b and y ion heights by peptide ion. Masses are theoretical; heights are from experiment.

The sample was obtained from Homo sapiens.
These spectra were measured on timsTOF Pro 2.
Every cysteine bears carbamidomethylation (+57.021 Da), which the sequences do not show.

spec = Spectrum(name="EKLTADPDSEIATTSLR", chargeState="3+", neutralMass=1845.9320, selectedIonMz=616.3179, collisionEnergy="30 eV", mz=[288.203, 375.235, 445.751, 476.283, 479.230, 489.267, 543.314, 543.751, 577.330, 595.307, 600.293, 635.812, 648.367, 658.341, 761.452, 870.420, 890.494, 957.452, 977.526, 1086.495, 1199.579, 1270.616], intensity=[90, 380, 307, 350, 444, 211, 267, 317, 553, 355, 181, 269, 999, 405, 213, 104, 146, 202, 252, 175, 213, 186], ion=["y(2)", "y(3)", "y(8)++", "y(4)", "b(9)++", "y(9)++", "b(5)", "b(10)++", "y(5)", "y(11)++", "b(11)++", "b(12)++", "y(6)", "b(6)", "y(7)", "b(8)", "y(8)", "b(9)", "y(9)", "b(10)", "b(11)", "b(12)"])

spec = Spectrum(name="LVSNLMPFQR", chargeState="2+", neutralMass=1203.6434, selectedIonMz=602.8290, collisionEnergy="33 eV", mz=[303.178, 414.235, 450.246, 527.319, 547.299, 658.359, 678.339, 791.423, 902.480, 905.466, 992.498, 1091.567], intensity=[343, 282, 236, 326, 999, 321, 612, 455, 269, 391, 684, 317], ion=["y(2)", "b(4)", "y(3)", "b(5)", "y(4)", "b(6)", "y(5)", "y(6)", "b(8)", "y(7)", "y(8)", "y(9)"])

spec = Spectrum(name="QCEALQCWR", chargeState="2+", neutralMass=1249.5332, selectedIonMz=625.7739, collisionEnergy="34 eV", mz=[289.096, 361.198, 521.229, 649.287, 730.319, 762.372, 833.409, 962.451, 1122.482], intensity=[335, 651, 472, 999, 195, 86, 274, 335, 386], ion=["b(2)", "y(2)", "y(3)", "y(4)", "b(6)", "y(5)", "y(6)", "y(7)", "y(8)"])

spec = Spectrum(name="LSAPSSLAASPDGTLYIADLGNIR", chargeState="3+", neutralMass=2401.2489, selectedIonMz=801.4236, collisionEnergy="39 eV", mz=[272.160, 456.245, 459.267, 517.785, 572.352, 574.327, 656.361, 687.378, 727.398, 758.416, 759.402, 802.918, 871.500, 885.468, 982.520, 1034.563, 1147.647, 1255.616, 1420.743], intensity=[920, 711, 711, 999, 734, 993, 446, 463, 784, 677, 604, 711, 491, 570, 875, 977, 508, 68, 271], ion=["b(3)", "b(5)", "y(4)", "y(9)++", "y(5)", "y(10)++", "b(7)", "y(6)", "b(8)", "y(7)", "y(14)++", "y(15)++", "y(8)", "b(10)", "b(11)", "y(9)", "y(10)", "b(14)", "y(13)"])